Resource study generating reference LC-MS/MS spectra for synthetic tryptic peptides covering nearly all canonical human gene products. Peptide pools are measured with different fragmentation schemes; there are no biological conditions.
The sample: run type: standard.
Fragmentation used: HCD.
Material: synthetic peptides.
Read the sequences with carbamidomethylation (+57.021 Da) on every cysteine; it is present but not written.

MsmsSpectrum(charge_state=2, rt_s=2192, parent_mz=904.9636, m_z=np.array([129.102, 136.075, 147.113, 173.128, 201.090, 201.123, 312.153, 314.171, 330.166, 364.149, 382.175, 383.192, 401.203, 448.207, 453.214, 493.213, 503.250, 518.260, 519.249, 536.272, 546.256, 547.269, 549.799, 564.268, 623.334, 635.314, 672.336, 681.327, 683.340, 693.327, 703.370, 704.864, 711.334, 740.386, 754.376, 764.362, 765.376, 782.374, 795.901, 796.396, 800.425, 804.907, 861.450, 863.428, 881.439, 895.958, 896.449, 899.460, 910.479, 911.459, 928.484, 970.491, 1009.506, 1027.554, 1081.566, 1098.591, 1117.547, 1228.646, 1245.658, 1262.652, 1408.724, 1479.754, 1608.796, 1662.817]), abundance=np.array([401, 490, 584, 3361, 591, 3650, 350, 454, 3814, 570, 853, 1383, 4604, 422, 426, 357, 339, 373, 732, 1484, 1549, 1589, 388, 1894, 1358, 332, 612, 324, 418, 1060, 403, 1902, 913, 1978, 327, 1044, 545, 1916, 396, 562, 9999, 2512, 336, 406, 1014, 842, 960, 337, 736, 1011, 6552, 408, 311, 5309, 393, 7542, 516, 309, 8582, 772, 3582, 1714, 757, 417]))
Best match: SLEAYFAVQPRPSSEK (0.99)
PTMs: none; Molecular formula: C81H125N21O26; Calculated monoisotopic mass: 1807.9105 Da; Measured neutral mass: 1807.913 Da
Peaks accounted for: 147.11 y(1) +K, 547.27 y(5), 703.37 y(6) +R, 800.43 y(7) +P, 928.48 y(8) +Q, 1027.55 y(9) +V, 1098.59 y(10) +A, 549.80 y(10)++, 1245.66 y(11) +F, 623.33 y(11)++, 1408.72 y(12) +Y, 704.86 y(12)++, 1479.75 y(13) +A, 740.39 y(13)++, 1608.80 y(14) +E, 804.91 y(14)++, 861.45 y(15)++ +L, 201.12 b(2) +SL, 330.17 b(3) +E, 401.20 b(4) +A, 564.27 b(5) +Y, 711.33 b(6) +F, 782.37 b(7) +A, 881.44 b(8) +V, 1009.51 b(9) +Q, 1262.65 b(11) +PR, 1662.82 b(15), 129.10 y(1)-H2O, 910.48 y(8)-H2O, 911.46 y(8)-NH3, 1081.57 y(10)-NH3, 795.90 y(14)-H2O++, 796.40 y(14)-NH3++, 312.15 b(3)-H2O, 383.19 b(4)-H2O, 546.26 b(5)-H2O, 693.33 b(6)-H2O, 764.36 b(7)-H2O, 863.43 b(8)-H2O, 173.13 a(2), 536.27 a(5), 683.34 a(6), 754.38 a(7), 895.96 p-H2O++, 896.45 p-NH3++, 314.17 LEA internal, 364.15 EAY internal, 382.18 AYF internal, 453.21 AYFA internal, 136.08 imm(Y)